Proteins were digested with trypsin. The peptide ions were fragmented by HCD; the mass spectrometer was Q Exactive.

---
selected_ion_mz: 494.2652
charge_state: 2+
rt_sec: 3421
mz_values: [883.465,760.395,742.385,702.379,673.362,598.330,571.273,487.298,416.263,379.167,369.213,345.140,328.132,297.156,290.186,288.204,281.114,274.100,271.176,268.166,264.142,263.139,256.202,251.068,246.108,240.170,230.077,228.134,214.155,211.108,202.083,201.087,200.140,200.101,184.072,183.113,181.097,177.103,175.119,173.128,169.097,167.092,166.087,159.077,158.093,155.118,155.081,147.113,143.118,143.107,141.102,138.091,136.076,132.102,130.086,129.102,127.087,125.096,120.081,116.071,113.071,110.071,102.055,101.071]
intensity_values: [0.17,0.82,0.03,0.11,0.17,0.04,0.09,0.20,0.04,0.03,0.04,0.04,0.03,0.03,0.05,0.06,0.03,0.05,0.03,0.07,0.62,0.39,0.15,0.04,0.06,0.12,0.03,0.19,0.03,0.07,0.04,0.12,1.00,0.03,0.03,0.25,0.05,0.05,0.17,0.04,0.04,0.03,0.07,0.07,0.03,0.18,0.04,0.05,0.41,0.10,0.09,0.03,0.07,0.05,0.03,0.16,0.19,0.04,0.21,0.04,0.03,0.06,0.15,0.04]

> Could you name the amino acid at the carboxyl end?
R (arginine).

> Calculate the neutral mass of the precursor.
Taking the proton mass 1.00728 off the m/z and then multiplying by 2 gives 986.516 Da.

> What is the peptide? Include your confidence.
1. NLSE(+57.02)AQLR	0.90

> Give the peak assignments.
101.071: imm(Q)
158.093: y1-NH3+
175.119: y1+
200.140: a2+
211.108: b2-NH3+
228.134: b2+
271.176: y2-NH3+
288.204: y2+
297.156: b3-H2O+
345.140: SE(+57.02)A internal
416.263: y3+
487.298: y4+
673.362: y5+
742.385: y6-H2O+
760.395: y6+

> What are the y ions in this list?
y1, y2, y3, y4, y5 and y6.

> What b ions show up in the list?
b2.

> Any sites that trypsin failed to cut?
Count: 0.